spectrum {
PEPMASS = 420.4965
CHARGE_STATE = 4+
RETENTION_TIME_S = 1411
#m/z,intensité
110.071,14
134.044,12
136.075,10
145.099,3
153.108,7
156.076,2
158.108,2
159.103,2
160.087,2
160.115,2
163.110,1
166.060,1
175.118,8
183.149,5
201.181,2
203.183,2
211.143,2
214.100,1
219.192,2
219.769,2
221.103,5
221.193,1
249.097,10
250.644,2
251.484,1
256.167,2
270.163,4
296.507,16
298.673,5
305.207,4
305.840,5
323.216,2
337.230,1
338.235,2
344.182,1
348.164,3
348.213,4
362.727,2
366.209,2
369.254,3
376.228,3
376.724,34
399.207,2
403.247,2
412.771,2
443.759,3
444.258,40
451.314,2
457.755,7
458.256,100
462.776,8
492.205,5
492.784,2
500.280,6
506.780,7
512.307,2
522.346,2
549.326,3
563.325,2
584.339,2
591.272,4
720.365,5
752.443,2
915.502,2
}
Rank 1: [iTRAQ8plex]-K[iTRAQ8plex]SIDDLSHR
Confidence: high
Chemical formula: C58[13C]14H123N21[15N]2O22 | Error: -3.2 ppm | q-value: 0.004 | Neutral mass: 1677.957 Da | Order not shown by the fragments: I3-D5, S7-H8
Interpreted peaks:
110.07,imm(H)
175.12,y1
305.21,tag ion
369.25,b1 2+
399.21,y3
412.77,b2 2+
584.34,b5 2+

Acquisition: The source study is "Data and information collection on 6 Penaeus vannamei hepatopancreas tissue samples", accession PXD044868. The material is from Penaeus vannamei. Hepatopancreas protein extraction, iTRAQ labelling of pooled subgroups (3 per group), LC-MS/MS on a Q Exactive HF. Sample details: material: hepatopancreas; treatment: white spot syndrome virus infection; time: 12 h post infection. Enzyme used for proteolysis: trypsin. Measurements were performed with Q Exactive HF as the instrument.